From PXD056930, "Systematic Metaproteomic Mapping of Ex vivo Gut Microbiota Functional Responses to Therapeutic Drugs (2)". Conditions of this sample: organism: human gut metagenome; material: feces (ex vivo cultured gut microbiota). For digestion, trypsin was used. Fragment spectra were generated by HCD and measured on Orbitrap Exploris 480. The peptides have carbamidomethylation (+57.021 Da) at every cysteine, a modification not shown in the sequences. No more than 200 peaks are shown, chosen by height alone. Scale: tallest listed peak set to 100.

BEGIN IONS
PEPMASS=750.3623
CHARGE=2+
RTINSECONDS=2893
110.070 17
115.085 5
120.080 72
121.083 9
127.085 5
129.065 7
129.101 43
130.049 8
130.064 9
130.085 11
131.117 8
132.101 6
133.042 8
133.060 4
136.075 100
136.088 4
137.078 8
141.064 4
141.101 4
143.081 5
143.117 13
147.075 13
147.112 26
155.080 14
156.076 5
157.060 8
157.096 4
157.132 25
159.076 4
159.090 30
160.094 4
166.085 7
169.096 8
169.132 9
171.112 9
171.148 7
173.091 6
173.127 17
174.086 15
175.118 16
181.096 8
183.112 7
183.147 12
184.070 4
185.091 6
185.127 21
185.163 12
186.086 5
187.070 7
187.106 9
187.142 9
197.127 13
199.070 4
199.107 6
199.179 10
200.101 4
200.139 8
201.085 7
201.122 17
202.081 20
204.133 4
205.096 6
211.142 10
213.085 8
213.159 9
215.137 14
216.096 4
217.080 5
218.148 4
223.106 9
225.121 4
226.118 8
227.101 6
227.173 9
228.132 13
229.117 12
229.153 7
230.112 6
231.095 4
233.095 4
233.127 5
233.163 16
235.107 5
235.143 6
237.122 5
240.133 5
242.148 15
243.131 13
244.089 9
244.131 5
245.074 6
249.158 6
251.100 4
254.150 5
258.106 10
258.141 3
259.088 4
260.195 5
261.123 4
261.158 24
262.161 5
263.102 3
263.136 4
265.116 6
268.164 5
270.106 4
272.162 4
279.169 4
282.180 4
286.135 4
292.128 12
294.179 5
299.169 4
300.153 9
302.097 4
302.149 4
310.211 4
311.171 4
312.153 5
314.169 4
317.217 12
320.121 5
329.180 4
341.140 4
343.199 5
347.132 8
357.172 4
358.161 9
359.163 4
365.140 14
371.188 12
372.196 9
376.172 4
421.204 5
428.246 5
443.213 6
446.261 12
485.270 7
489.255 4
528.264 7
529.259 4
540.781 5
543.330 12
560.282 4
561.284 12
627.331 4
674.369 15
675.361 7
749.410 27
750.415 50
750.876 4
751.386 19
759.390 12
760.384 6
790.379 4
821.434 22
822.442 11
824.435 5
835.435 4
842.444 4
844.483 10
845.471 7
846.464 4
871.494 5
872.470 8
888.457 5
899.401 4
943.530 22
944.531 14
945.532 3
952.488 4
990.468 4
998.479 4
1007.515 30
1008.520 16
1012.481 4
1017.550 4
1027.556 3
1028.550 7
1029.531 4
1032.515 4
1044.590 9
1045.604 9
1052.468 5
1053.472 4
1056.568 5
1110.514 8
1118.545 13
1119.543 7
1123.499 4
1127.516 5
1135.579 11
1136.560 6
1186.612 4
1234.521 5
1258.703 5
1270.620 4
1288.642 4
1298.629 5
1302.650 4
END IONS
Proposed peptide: NSYQWFLDEGLK (99%)
Modified residues: none
Elemental formula: C70H98N16O21
Precursor mass error: +0.5 ppm
Bond coverage: 10 of 11
Measured neutral mass: 1498.710 Da
Order taken from the database: N1-S2
What each peak is: imm F 120.080 | imm F isotope 121.083 | y1-H2O 129.101 | y1-NH3 130.085 | imm Y 136.075 | imm Y isotope 137.078 | y1 147.112 | imm W 159.090 | imm W isotope 160.094 | a2 174.086 | b2-H2O 184.070 | b2 202.081 | y2 260.195 | int EGL 300.153 | int DEG 302.097 | y3 317.217 | y6-NH3²⁺ 329.180 | b3-H2O 347.132 | int LDE 358.161 | int LDE isotope 359.163 | b3 365.140 | y4-H2O 428.246 | y4 446.261 | y5 561.284 | y6 674.369 | y7 821.434 | y7 isotope 822.442 | y8 1007.515 | y8 isotope 1008.520 | y9-NH3 1118.545 | y9-NH3 isotope 1119.543 | y9 1135.579 | y10 1298.629